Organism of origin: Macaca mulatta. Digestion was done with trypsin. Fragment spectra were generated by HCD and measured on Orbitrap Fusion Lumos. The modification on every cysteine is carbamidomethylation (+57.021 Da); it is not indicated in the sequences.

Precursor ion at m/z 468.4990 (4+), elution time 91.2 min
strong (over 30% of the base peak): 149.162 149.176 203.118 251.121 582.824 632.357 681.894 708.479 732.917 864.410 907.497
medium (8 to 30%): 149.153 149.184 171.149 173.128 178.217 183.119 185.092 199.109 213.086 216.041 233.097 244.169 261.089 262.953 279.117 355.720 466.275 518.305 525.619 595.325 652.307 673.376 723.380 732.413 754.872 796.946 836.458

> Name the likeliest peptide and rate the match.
{"FMETVVEKALQEYRK": "secure"}

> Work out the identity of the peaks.
y4^3+ = 199.109 | ME-CO internal = 233.097 | a2 = 251.121 | ME internal = 261.089 | b2 = 279.117 | y3 = 466.275 | y8^2+ = 518.305 | y9^2+ = 582.824 | y4 = 595.325 | y10^2+ = 632.357 | y11-NH3^2+ = 673.376 | y11^2+ = 681.894 | y5 = 723.380 | y12^2+ = 732.413 | y12^2+ 13C = 732.917 | y13^2+ = 796.946 | y6 = 836.458 | y7 = 907.497